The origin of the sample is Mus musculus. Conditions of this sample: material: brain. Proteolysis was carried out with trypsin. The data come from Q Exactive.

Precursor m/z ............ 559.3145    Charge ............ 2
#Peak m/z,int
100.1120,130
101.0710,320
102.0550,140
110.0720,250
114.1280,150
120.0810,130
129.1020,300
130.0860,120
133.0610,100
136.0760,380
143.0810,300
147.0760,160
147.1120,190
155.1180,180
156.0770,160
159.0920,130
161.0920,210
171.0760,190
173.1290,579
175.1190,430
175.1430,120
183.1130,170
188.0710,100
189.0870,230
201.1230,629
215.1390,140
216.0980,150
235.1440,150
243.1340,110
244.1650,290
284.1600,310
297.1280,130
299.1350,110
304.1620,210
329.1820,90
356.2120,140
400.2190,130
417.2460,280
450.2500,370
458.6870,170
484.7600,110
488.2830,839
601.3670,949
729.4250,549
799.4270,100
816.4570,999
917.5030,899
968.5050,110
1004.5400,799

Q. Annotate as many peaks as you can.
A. y1 = 175.1190 | y2 = 304.1620 | y3 = 417.2460 | y4 = 488.2830 | y5 = 601.3670 | y6 = 729.4250 | y7 = 816.4570 | y8 = 917.5030 | y9 = 1004.5400 | b2 = 201.1230 | y3-NH3 = 400.2190 | y6-H2O 2+ = 356.2120 | y7-NH3 = 799.4270 | y8-H2O 2+ = 450.2500 | b2-H2O = 183.1130 | b3-H2O = 284.1600 | a2 = 173.1290 | internal ST-CO = 161.0920 | internal ST-H2O = 171.0760 | internal ST = 189.0870 | internal LE-CO = 215.1390 | internal SQ = 216.0980 | internal LE = 243.1340 | internal SQL = 329.1820 | immonium Q = 101.0710 | immonium E = 102.0550

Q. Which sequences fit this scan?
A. {"LSTSQLALER": 0.99}

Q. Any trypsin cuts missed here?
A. No, none.

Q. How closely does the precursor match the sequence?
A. The calculated m/z is 559.3142, so the error is +0.5 ppm.

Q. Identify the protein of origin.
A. Serine/threonine-protein kinase Nek10 (Nek10, Q3UGM2), residues 794 to 803.

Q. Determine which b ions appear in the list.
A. b2.